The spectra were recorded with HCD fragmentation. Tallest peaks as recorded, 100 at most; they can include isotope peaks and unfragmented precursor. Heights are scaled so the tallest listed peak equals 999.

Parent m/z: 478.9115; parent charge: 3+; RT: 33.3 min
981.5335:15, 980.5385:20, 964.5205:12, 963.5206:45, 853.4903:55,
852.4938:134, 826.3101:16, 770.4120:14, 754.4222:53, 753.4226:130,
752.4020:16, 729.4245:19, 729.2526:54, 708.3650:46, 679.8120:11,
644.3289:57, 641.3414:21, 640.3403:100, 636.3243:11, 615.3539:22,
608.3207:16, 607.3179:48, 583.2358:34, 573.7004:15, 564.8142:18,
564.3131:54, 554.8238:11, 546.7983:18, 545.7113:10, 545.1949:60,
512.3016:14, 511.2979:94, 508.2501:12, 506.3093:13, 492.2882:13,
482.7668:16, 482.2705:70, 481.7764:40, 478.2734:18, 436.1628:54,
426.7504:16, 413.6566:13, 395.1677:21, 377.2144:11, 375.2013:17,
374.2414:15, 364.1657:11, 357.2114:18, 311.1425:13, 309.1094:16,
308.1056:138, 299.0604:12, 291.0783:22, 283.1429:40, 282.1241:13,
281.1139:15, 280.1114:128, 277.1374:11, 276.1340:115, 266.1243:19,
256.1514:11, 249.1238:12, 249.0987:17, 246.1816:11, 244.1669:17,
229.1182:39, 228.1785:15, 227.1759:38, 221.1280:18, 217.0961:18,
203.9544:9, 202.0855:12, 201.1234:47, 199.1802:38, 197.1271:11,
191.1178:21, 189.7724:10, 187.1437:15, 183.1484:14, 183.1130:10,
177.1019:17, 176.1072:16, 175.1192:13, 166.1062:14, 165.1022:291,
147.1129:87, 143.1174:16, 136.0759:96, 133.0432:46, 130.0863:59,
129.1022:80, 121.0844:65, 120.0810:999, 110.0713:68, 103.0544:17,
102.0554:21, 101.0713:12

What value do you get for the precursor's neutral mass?
Neutral mass = 3 × (m/z − 1.00728) = 1433.713 Da.

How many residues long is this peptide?
11 residues.

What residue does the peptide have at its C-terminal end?
Residue: lysine (K).

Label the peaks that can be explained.
147.11 y1 +K, 246.18 y2 +V, 374.24 y3 +Q, 511.30 y4 +H, 256.15 y4++, 640.34 y5 +E, 753.42 y6 +L, 377.21 y6++, 852.49 y7 +V, 426.75 y7++, 980.54 y8 +Q, 564.31 y9++ +F, 644.33 y10++ +C[Carbamidomethyl], 308.11 b2 +FC[Carbamidomethyl], 583.24 b4 +FQ, 129.10 y1-H2O, 130.09 y1-NH3, 357.21 y3-NH3, 963.52 y8-NH3, 481.78 y8-H2O++, 482.27 y8-NH3++, 280.11 a2, 266.12 int HQ, 276.13 int FQ, 375.20 int FQV, 395.17 int EHQ, 436.16 int C[Carbamidomethyl]FQ, 508.25 int LEHQ, 101.07 Q immonium, 102.06 E immonium, 110.07 H immonium, 120.08 F immonium, 133.04 C(cam) immonium, 121.08 F immonium isotope, 277.14 int FQ isotope, 281.11 a2 isotope, 309.11 b2 isotope, 512.30 y4 isotope, 564.81 y9++ isotope, 641.34 y5 isotope, 754.42 y6 isotope, 853.49 y7 isotope, 964.52 y8-NH3 isotope, 981.53 y8 isotope

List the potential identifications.
FC[Carbamidomethyl]FQVLEHQVK, 99%

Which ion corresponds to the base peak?
The peak at m/z 120.0810 is assigned to F immonium, which represents the immonium ion of phenylalanine.

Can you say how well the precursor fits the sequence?
We calculate m/z 478.9115, so the error is +0.1 ppm.

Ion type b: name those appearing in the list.
b2 and b4.

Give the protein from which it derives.
Exportin-T (XPOT, O43592), residues 55 to 65.